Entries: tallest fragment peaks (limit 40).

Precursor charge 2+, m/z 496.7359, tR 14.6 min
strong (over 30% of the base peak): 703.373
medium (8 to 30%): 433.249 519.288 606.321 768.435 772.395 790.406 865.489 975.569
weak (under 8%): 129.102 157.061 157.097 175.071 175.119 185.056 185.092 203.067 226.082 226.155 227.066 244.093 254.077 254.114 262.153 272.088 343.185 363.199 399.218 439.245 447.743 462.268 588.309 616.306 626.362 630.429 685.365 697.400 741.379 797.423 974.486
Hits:
#1 DSSPSGVTSR (confidence 0.99)
Mods: none
Theoretical neutral mass: 991.4571 Da
Share of listed intensity explained: 65%
Bond coverage: 8 of 9
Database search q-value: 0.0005
Taxon: Homo sapiens
Order taken from the database: D1-S2
Ions assigned: 129.102 (internal-GV-CO), 157.097 (internal-GV), 175.071 (a(2)), 175.119 (y(1)), 185.056 (b(2)-H2O), 185.092 (internal-SP), 203.067 (b(2)), 262.153 (y(2)), 272.088 (b(3)-H2O), 343.185 (y(7)-H2O²⁺), 363.199 (y(3)), 462.268 (y(4)), 519.288 (y(5)), 588.309 (y(6)-H2O), 606.321 (y(6)), 685.365 (y(7)-H2O), 703.373 (y(7)), 772.395 (y(8)-H2O), 790.406 (y(8))

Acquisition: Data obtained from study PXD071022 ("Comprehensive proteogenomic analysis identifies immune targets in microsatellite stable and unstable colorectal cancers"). Sample species: Homo sapiens. Recorded for this sample: material: primary tumor tissue (colon); clinical group: colorectal adenocarcinoma; extract: HLA class I peptides (W6/32 immunoprecipitation). Undigested sample; no protease applied. Run on Orbitrap Ascend.